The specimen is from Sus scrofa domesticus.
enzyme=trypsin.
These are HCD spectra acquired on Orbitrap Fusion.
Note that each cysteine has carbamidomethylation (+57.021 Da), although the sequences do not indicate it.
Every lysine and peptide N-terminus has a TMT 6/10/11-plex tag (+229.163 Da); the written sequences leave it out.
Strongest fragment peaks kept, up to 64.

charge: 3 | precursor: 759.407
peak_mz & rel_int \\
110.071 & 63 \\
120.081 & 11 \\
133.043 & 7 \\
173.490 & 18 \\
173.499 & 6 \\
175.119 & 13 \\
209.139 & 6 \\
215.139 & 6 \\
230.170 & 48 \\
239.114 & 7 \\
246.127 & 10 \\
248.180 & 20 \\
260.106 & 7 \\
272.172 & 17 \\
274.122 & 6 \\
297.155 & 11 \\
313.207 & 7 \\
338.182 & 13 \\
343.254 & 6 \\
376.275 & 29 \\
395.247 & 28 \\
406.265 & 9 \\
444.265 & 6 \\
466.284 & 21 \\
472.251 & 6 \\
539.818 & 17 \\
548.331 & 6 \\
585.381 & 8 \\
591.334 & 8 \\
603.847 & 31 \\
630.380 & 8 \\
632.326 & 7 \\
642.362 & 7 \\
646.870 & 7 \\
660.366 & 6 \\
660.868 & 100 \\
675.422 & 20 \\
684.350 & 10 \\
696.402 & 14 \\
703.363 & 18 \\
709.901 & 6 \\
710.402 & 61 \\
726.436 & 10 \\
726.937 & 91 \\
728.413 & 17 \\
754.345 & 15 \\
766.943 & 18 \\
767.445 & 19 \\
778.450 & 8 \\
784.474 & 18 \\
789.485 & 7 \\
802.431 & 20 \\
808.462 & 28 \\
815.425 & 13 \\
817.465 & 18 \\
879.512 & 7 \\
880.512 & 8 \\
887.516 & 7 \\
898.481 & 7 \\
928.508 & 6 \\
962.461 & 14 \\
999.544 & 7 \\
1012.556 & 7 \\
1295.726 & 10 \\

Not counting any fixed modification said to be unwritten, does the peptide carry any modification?
None to report.

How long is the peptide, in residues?
A total of 16 residues.

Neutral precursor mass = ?
The neutral mass is 2275.199 Da, from (m/z − 1.00728) × 3.

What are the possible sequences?
SKDAAFQNVLTHVCLD
Confidence: very high

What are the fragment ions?
m/z 660.868: b8^2
m/z 110.071: imm. H
m/z 710.402: b9^2
m/z 230.170: cleaved tag
m/z 603.847: b7^2
m/z 395.247: b3^2
m/z 808.462: b11-H2O^2
m/z 466.284: b5^2
m/z 767.445: b10^2 iso1
m/z 817.465: b11^2
m/z 766.943: b10^2
m/z 539.818: b6^2
m/z 338.182: internal THV
m/z 120.081: imm. F
m/z 133.043: imm. C(cam)
m/z 789.485: b3

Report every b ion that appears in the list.
b3, b5, b6, b7, b8, b9, b10 and b11.

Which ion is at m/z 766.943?
The peak at m/z 766.943 is assigned to b10^2, which represents the first 10 residues (SKDAAFQNVL), charge 2+.

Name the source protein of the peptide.
Outer mitochondrial transmembrane helix translocase (ATAD1, A0A8D1LN75), residues 364 to 379.